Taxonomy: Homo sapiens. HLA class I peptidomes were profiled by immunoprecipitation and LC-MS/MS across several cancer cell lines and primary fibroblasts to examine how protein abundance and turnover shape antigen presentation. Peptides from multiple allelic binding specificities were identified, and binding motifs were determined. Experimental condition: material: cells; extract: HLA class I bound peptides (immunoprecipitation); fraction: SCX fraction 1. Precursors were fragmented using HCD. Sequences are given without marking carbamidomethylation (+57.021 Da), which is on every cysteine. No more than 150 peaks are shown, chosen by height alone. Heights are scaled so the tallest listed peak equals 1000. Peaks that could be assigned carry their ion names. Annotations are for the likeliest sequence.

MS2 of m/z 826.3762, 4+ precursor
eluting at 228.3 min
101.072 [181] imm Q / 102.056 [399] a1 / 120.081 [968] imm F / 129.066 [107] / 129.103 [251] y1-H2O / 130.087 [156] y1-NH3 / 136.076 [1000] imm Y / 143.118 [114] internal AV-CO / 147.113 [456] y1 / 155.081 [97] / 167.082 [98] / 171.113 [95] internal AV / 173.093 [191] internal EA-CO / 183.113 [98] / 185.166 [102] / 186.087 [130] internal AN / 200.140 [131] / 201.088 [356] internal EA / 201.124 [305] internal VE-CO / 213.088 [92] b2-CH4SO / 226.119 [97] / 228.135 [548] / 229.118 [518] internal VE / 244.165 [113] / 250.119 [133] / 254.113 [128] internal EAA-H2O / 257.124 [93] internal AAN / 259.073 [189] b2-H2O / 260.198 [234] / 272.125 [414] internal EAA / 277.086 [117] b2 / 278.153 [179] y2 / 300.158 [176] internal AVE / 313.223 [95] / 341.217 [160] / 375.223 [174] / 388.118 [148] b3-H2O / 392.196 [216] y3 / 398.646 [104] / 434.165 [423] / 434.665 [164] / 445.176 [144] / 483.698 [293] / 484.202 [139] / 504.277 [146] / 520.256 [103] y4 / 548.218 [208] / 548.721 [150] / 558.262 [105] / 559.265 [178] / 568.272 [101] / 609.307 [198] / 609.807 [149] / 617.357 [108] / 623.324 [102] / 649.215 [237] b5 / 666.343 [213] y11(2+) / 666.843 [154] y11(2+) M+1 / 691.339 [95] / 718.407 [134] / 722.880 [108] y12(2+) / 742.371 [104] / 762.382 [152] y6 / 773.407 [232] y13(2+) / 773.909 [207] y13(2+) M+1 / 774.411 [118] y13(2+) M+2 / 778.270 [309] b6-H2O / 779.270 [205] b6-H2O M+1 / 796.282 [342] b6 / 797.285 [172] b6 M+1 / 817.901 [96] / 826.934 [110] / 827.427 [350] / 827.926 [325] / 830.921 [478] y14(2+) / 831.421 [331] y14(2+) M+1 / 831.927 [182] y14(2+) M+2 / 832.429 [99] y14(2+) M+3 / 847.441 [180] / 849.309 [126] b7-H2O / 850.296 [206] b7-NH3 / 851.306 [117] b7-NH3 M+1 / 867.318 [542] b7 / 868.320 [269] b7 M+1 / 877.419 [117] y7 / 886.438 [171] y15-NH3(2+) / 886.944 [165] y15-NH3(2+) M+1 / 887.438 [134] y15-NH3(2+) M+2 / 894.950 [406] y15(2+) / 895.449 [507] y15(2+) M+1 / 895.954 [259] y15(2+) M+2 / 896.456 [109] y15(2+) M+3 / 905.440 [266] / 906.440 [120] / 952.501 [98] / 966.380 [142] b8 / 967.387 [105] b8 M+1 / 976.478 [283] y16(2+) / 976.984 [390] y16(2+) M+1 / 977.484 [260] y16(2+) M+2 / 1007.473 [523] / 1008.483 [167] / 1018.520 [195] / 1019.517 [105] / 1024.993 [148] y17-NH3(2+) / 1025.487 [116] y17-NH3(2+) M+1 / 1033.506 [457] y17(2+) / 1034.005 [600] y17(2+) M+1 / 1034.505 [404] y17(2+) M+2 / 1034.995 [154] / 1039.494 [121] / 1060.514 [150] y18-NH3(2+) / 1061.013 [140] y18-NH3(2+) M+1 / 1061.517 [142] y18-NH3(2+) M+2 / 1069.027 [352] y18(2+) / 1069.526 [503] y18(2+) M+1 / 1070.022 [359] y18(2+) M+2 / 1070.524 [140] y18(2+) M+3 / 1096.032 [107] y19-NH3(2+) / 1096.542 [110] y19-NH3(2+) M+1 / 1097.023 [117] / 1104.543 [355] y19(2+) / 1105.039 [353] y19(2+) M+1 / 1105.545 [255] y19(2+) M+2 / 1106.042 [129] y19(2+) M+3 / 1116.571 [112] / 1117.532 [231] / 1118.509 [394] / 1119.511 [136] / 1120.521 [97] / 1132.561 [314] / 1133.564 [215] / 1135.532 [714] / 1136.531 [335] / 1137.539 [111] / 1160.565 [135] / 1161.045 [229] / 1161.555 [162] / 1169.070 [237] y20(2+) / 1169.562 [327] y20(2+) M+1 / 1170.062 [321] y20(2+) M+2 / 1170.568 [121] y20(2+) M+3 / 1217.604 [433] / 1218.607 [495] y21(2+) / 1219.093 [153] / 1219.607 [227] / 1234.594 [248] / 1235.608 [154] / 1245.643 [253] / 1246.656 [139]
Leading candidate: EM(+15.99)EENFAVEAANYQDTIGRLQDEIQNMK
Probability: 0.99
Other possibilities: none
Elemental formula: C138H216N38O52S2
Monoisotopic mass: 3301.4867 Da
Share of listed intensity explained: 62%
Source protein: Vimentin (VIM, P08670)
Species: Homo sapiens
Stretches of unproven order: E1-M2, E3-N5, G18-Q21, E23-I24